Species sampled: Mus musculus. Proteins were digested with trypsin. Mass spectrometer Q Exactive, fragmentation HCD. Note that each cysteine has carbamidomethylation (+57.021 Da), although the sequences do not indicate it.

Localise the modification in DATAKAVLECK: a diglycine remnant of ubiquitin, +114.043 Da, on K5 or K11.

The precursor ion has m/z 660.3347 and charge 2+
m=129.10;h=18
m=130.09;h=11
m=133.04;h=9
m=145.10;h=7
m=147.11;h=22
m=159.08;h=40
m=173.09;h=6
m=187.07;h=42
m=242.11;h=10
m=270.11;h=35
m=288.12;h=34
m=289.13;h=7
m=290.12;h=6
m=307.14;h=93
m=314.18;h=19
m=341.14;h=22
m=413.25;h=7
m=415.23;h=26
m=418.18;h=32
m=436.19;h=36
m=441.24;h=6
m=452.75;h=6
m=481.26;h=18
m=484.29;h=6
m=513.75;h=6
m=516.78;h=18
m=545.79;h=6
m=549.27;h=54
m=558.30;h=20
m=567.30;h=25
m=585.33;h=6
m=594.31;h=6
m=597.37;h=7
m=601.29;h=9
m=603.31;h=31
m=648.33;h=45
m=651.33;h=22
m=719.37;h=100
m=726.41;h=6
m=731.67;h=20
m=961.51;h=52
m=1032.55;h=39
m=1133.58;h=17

DATAK(gg)AVLECK, modified at K5. y2 at 307.14, y4 at 549.27 and y6 at 719.37: consistent with K5, not with K11.

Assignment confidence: 0.99
Labelled peaks: 129.10 -> y1-H2O, 130.09 -> y1-NH3, 133.04 -> immonium C(cam), 145.10 -> int(AT-CO), 147.11 -> y1, 159.08 -> a2, 173.09 -> int(AT), 187.07 -> b2, 270.11 -> b3-H2O, 288.12 -> b3, 289.13 -> y2-H2O, 290.12 -> y2-NH3, 307.14 -> y2, 314.18 -> int(AK(gg)), 341.14 -> b4-H2O, 413.25 -> int(K(gg)AV), 415.23 -> int(TAK(gg)), 418.18 -> y3-H2O, 436.19 -> y3, 481.26 -> y7++, 484.29 -> int(AK(gg)AV), 516.78 -> y8++, 549.27 -> y4, 558.30 -> y9-H2O++, 567.30 -> y9++, 594.31 -> y10-NH3++, 601.29 -> b5, 648.33 -> y5, 651.33 -> parent-H2O++, 719.37 -> y6, 961.51 -> y7, 1032.55 -> y8, 1133.58 -> y9